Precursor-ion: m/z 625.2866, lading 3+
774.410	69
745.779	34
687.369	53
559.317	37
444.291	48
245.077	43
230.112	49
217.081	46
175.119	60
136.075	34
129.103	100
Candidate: EDSDRMTHQSGADVAVR
Certainty: strong
Other possibilities: -
Error: -0.2 ppm; Intensity explained: 62%; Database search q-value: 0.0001; Measured neutral mass: 1872.838 Da; Stretches of unproven order: E1-D2, S3-Q9, G11-A12, V14-V16
Explained peaks:
y(1): 175.119
a(2): 217.081
b(2): 245.077
y(4): 444.291
y(5): 559.317
y(7): 687.369
y(8): 774.410

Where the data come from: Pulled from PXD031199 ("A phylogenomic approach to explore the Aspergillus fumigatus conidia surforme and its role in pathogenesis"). Experimental condition: material: conidial surface peptides (trypsin shaving); medium: potato dextrose agar. The protein sample was treated with trypsin for digestion. Mass spectrometer: Q Exactive HF.